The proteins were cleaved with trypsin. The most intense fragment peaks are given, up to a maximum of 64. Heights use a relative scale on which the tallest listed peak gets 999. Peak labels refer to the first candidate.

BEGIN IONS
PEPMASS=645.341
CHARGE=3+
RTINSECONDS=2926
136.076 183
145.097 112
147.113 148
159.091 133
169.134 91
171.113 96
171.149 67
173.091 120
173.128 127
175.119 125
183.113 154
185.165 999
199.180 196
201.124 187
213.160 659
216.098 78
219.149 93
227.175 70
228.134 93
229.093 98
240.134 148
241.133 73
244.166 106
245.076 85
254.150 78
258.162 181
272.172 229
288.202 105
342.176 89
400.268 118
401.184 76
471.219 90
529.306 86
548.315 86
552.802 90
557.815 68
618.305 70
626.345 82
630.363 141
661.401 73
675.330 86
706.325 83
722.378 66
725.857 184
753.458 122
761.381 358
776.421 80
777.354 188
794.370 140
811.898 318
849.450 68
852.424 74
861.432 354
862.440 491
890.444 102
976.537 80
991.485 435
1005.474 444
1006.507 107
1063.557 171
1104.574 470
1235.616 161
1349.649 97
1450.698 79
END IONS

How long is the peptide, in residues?
17 residues.

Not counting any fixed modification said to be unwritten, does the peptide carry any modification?
No, none.

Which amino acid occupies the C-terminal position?
Arginine, written R.

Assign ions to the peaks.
{"175.119": "y_1", "272.172": "y_2", "400.268": "y_3", "529.306": "y_4", "630.363": "y_5", "862.440": "y_7", "991.485": "y_8", "1104.574": "y_9", "1235.616": "y_10", "618.305": "y_10^2", "1349.649": "y_11", "675.330": "y_11^2", "1450.698": "y_12", "725.857": "y_12^2", "761.381": "y_13^2", "811.898": "y_14^2", "861.432": "y_15^2", "213.160": "b_2", "852.424": "y_15-H2O^2", "185.165": "a_2", "145.097": "internal TA-CO", "173.091": "internal TA", "173.128": "internal VT-CO", "183.113": "internal VT-H2O", "201.124": "internal VT", "216.098": "internal TN"}

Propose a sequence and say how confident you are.
IVVTATNMLETMTEKPR
Assignment confidence: confident

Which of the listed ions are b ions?
b2.

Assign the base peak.
Assignment for m/z 185.165: a_2, i.e. the first 2 residues (IV), charge 1+, minus CO.